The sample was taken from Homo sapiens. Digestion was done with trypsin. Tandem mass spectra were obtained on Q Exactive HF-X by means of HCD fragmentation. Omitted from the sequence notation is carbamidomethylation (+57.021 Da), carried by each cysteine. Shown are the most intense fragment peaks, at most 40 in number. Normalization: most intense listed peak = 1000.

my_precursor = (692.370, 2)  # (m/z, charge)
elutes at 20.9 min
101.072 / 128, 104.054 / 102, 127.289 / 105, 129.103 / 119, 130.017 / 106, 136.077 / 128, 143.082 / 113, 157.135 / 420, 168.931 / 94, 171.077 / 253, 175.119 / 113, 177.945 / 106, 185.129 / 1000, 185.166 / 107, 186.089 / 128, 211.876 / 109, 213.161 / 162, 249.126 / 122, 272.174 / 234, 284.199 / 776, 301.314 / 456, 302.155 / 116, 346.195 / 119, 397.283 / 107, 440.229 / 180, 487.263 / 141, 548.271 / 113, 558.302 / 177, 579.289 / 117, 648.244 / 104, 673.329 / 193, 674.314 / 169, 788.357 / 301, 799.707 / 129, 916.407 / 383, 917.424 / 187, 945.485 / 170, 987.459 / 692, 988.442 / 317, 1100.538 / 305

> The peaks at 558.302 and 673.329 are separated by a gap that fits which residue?
With a residue mass of 115.027, aspartate (D) matches the gap of 115.027.

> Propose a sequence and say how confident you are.
AIVLAQDDASQPR
Probability: 99%
Competing matches: n/a

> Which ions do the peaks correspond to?
185.129 b2; 284.199 b3; 987.459 y9; 157.135 a2; 1100.538 y10; 788.357 y7; 272.174 y2; 673.329 y6; 558.302 y5; 213.161 IV internal; 487.263 y4; 101.072 imm(Q); 175.119 y1; 185.166 IV-CO internal; 397.283 b4

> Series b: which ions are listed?
b2, b3 and b4.